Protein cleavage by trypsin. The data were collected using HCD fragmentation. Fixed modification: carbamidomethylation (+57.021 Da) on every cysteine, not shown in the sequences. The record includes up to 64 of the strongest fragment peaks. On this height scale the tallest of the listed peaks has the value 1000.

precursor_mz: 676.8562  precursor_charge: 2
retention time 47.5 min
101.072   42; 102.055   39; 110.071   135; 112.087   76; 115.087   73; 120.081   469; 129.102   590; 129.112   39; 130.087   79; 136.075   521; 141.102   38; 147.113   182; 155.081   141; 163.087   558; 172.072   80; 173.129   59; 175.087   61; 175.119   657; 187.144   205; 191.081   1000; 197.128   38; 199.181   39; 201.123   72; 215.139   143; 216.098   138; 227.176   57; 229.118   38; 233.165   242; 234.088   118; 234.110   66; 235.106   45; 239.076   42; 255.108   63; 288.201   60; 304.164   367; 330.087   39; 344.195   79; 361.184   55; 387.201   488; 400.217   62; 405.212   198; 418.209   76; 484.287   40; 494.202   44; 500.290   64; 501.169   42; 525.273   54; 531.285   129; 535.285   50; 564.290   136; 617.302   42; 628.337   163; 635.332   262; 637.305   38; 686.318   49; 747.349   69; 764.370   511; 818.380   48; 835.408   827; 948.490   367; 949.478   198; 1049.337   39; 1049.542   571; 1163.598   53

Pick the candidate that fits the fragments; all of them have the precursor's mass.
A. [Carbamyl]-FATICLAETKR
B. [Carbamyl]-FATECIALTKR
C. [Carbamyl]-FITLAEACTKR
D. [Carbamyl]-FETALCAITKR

[Carbamyl]-FITLAEACTKR, choice C. How many b and y ions does each candidate match? 2 for A, 2 for B, 12 for C and 2 for D.

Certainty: 0.99
Assigned peaks: E immonium 102.055, R-NH3 immonium 112.087, F immonium 120.081, R immonium 129.112, a1+ 163.087, y1+ 175.119, internal IT-CO 187.144, b1+ 191.081, internal IT-H2O 197.128, internal IT 215.139, b2+ 304.164, b3-H2O+ 387.201, b3+ 405.212, y7++ 418.209, b4-H2O+ 500.290, y9++ 525.273, y4+ 564.290, y5+ 635.332, y6-NH3+ 747.349, y6+ 764.370, y7-NH3+ 818.380, y7+ 835.408, y8+ 948.490, y9+ 1049.542